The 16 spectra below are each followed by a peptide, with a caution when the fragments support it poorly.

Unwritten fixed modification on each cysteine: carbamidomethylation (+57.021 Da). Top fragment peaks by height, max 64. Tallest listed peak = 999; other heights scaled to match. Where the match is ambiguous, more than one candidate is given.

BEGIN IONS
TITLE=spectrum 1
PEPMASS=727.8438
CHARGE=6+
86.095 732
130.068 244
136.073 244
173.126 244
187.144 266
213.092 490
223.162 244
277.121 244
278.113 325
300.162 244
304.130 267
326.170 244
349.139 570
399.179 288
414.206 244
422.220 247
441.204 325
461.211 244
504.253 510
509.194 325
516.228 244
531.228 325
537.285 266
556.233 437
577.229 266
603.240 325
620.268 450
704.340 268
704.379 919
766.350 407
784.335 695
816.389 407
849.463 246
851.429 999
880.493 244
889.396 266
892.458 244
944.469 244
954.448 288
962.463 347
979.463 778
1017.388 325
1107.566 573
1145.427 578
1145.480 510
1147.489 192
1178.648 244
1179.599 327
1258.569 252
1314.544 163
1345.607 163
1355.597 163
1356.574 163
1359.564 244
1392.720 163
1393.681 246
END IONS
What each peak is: 504.25 y4; 704.38 y6; 851.43 y7; 1107.57 y9; 620.27 b6; 300.16 y5-H2O²⁺; 962.46 y8-NH3; 531.23 b5-H2O; 603.24 b6-NH3; 816.39 b8-H2O; 326.17 internal LPD; 86.10 Imm-L/I; 136.07 Imm-Y
Possible sequences:
#1 EAAYNAITLPEEFHDFDQPLPDLDDIDVAQQFSLNQSR - 60%
#2 something else - 40%

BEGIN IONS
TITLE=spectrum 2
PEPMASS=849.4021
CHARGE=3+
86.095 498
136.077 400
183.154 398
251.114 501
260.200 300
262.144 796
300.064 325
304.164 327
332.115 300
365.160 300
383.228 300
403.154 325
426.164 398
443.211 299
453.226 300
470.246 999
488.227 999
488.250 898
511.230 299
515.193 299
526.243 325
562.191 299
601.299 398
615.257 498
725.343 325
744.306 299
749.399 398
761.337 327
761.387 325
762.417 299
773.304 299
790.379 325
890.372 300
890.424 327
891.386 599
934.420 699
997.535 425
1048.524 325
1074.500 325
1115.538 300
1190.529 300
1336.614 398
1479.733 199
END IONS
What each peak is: 262.14 y2; 488.23 y4; 761.34 y6; 890.37 y7; 1074.50 y9; 1336.61 y11; 934.42 b7; 744.31 y6-NH3; 891.39 y14-NH3²⁺; 251.11 a2; 426.16 internal YFD; 86.10 Imm-L/I; 136.08 Imm-Y
Possible sequences:
#1 FMPIMQWLYFDALECLPEDK - 90%

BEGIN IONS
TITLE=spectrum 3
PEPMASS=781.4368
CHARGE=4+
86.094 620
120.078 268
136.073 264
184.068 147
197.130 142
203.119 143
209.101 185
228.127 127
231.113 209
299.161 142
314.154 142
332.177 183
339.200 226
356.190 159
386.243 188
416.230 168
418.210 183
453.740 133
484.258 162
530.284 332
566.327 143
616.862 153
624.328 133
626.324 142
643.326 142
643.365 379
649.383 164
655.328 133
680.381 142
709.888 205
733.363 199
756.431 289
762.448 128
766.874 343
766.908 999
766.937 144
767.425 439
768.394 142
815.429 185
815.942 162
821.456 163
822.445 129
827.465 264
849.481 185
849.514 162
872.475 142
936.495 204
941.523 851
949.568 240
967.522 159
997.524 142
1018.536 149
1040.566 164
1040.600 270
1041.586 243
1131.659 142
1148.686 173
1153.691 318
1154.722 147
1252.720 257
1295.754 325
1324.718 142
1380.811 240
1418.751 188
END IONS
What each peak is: 649.38 y5; 762.45 y6; 849.48 y7; 1148.69 y10; 1295.75 y11; 356.19 b4; 484.26 b5; 680.38 b7; 1131.66 y10-NH3; 566.33 y10-NH3²⁺; 997.52 b10-H2O; 1041.59 parent³⁺; 86.09 Imm-L/I; 120.08 Imm-F; 136.07 Imm-Y
Possible sequences:
#1 AGVQQPVYATIGSGIVNTAFTVVSLFVVER - 60%
#2 something else - 40%

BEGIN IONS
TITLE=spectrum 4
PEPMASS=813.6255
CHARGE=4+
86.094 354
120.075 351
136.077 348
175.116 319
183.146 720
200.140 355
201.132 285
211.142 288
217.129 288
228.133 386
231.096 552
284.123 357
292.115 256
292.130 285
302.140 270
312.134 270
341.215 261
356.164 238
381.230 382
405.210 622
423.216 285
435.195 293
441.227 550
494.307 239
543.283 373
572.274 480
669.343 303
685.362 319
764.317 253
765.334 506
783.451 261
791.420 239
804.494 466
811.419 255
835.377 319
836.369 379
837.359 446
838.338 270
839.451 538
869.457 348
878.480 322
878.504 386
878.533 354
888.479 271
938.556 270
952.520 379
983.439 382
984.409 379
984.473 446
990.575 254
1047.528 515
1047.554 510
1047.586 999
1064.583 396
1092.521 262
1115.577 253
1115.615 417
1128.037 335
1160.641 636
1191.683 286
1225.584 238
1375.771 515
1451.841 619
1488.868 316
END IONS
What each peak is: no ion series assigned
Possible sequences: unidentified

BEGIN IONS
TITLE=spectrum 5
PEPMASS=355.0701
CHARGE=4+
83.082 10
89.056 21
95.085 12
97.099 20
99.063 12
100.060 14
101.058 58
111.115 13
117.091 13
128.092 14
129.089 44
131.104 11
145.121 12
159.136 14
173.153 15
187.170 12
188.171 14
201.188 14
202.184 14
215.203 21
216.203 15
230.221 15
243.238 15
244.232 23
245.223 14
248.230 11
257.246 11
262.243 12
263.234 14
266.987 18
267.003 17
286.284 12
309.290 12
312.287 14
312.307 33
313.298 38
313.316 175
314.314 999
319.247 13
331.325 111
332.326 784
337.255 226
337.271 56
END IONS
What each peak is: no ion series assigned
Possible sequences: no reliable match

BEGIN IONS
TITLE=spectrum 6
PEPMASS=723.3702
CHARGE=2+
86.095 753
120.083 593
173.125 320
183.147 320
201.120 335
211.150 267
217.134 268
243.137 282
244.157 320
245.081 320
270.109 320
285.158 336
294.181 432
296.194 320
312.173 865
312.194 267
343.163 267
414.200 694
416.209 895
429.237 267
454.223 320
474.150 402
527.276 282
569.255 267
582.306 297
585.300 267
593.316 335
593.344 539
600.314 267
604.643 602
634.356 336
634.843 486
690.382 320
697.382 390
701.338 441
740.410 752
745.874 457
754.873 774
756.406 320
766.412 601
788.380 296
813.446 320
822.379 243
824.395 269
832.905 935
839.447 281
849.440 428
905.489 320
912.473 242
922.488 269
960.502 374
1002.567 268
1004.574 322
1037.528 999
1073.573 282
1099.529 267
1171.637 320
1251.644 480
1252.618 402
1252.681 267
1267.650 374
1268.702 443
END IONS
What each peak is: no ion series assigned
Possible sequences: no peptide assigned

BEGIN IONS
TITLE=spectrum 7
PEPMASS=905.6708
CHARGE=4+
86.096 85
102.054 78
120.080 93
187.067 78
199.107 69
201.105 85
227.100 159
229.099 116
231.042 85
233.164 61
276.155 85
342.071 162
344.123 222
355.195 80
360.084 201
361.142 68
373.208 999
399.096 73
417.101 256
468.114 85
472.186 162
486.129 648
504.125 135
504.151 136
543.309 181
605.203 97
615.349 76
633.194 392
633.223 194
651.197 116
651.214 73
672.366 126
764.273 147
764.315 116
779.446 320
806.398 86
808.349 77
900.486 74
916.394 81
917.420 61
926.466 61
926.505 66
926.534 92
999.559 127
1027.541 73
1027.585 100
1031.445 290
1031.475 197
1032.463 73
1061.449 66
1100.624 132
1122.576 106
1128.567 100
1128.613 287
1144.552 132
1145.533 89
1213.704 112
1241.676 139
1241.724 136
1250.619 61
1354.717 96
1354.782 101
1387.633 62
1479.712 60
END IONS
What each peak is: no ion series assigned
Possible sequences: none found

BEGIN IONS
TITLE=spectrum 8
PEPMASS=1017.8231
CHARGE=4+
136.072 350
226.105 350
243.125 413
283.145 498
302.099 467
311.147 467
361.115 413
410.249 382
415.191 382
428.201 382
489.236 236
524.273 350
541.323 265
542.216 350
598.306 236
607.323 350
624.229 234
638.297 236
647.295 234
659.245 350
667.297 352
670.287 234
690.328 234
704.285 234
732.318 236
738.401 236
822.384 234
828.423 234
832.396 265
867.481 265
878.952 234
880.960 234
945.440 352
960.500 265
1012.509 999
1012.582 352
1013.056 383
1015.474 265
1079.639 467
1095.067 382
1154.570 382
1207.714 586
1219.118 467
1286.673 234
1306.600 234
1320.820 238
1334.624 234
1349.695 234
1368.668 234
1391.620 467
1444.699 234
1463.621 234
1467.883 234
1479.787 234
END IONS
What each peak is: no ion series assigned
Possible sequences: not identified

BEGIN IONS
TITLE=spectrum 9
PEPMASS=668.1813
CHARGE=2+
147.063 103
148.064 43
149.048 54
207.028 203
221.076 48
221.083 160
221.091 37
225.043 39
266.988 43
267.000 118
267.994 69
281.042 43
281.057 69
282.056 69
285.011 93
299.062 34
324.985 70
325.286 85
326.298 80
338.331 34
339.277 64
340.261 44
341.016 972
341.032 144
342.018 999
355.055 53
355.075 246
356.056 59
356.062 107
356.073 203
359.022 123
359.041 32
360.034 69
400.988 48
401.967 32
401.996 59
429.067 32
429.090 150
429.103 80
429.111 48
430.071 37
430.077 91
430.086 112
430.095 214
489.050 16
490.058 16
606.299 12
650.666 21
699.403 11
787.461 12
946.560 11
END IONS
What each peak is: no ion series assigned
Possible sequences: unassigned

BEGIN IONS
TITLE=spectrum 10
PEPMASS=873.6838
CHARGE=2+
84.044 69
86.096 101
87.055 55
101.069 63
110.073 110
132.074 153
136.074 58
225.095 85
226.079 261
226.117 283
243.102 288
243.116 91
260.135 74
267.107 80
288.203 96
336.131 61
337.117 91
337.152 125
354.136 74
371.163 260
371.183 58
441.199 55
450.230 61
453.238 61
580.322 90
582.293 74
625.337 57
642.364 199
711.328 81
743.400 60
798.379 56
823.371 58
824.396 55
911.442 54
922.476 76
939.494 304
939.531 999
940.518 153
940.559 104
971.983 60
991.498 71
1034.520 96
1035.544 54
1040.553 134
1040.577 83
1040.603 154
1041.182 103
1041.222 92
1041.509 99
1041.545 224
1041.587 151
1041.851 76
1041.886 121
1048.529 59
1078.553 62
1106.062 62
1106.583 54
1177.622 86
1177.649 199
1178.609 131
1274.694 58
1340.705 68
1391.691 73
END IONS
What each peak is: no ion series assigned
Possible sequences: unassigned

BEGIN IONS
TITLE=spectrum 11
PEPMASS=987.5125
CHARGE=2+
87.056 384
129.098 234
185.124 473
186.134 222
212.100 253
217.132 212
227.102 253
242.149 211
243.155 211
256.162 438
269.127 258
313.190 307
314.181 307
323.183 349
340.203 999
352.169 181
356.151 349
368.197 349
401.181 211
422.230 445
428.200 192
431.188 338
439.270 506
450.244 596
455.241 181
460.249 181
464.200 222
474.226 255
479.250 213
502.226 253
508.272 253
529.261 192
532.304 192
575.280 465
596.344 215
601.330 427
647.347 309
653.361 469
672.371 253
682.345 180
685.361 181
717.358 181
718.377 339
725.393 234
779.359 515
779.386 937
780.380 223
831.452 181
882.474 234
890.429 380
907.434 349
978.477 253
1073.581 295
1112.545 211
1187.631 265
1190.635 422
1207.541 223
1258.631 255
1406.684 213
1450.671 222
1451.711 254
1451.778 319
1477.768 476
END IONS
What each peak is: 779.39 y7; 907.43 y8; 1190.64 y11; 269.13 b3; 368.20 b4; 450.24 b5-NH3; 340.20 a4; 87.06 Imm-N
Possible sequences:
#1 GPNVVGPYGLLQPFADAMK - 75%
#2 something else - 25%

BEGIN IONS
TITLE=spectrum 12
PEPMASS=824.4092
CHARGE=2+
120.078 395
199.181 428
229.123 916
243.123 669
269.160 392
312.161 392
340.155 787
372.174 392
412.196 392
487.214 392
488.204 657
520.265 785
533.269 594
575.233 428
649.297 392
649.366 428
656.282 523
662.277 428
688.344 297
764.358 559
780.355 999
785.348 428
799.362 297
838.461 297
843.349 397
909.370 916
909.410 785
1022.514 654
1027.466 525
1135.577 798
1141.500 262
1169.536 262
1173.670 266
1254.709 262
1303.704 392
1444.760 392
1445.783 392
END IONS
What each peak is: no ion series assigned
Possible sequences: unknown

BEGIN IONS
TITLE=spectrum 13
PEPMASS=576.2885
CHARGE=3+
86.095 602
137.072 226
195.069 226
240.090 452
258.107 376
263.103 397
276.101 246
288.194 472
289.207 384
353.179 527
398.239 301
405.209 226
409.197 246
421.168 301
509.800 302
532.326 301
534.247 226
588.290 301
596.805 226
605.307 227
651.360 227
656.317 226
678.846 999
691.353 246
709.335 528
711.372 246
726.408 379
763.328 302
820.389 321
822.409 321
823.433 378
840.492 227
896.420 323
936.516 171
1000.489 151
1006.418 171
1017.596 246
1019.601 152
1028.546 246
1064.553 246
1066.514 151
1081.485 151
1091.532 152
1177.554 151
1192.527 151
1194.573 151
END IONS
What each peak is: no ion series assigned
Possible sequences: unknown

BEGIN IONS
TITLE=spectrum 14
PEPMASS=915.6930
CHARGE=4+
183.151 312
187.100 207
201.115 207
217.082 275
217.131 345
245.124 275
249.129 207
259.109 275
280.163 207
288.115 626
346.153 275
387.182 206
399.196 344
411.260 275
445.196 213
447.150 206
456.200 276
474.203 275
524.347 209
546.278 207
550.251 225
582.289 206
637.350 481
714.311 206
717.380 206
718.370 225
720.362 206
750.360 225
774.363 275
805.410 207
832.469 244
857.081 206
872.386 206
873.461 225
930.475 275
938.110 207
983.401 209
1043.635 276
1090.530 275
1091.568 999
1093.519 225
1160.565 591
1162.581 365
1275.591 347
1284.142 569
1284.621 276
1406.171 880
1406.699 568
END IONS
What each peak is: no ion series assigned
Possible sequences: no peptide assigned

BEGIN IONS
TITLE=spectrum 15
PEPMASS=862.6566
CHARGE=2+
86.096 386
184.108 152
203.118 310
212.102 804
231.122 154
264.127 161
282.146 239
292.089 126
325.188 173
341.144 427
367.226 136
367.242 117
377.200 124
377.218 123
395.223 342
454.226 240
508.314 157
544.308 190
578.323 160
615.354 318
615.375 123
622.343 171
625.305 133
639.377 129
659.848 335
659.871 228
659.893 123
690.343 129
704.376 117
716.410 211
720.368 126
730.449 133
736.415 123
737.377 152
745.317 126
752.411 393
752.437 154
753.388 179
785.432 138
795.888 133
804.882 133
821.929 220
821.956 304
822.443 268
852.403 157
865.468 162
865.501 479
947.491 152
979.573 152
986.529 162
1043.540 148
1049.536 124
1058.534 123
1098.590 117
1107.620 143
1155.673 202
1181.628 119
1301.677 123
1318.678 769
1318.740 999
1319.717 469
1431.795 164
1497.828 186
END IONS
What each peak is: no ion series assigned
Possible sequences: no reliable match

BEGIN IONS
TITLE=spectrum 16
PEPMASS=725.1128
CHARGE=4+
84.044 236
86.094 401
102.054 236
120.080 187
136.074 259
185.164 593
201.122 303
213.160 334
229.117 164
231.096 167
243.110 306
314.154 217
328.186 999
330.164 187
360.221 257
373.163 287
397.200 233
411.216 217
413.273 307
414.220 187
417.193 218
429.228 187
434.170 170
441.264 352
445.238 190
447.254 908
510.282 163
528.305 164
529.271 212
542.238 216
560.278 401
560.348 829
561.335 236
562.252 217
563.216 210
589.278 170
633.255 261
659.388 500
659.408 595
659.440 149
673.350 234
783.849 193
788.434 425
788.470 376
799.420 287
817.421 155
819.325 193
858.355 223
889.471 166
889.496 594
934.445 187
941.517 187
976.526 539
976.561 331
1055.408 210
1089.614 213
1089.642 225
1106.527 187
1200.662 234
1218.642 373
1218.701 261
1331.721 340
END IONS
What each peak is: no ion series assigned
Possible sequences: unassigned

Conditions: The sample was sourced from Homo sapiens. Shotgun proteome profiling of a human induced pluripotent stem cell line using a long monolithic silica C18 column without prefractionation. Replicate injections were measured to build a protein database; no experimental comparison is designed. Protein digestion was performed with trypsin. Data were collected on TripleTOF 5600.